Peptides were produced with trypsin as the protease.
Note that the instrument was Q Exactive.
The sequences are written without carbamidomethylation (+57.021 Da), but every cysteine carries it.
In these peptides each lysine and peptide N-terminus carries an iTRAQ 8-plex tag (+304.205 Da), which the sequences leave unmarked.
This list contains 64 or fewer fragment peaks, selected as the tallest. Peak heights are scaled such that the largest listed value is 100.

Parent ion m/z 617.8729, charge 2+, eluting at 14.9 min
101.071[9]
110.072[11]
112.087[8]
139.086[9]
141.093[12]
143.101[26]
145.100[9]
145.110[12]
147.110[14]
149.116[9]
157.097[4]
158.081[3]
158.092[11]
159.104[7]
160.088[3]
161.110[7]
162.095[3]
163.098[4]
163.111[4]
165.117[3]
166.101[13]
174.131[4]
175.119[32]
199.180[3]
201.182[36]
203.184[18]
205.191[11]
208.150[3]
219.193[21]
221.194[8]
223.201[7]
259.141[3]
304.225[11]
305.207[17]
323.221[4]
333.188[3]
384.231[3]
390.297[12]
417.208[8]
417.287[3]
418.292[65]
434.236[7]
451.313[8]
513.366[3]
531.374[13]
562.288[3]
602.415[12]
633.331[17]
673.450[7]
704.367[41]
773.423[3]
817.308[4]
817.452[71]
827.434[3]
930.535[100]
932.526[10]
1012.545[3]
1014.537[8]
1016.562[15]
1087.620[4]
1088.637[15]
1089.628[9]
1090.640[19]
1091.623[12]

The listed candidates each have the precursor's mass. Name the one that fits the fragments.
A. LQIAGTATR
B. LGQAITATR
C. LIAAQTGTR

It's C: LIAAQTGTR. Tally of matched b and y ions: 3 for A, 3 for B and 11 for C.

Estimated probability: 99%
What each peak is:
- 175.119: y1
- 333.188: y3
- 434.236: y4
- 562.288: y5
- 633.331: y6
- 704.367: y7
- 817.452: y8
- 418.292: b1
- 531.374: b2
- 602.415: b3
- 673.450: b4
- 158.092: y1-NH3
- 259.141: y2-NH3
- 417.208: y4-NH3
- 513.366: b2-H2O
- 390.297: a1
- 101.071: Q immonium
- 112.087: R-NH3 immonium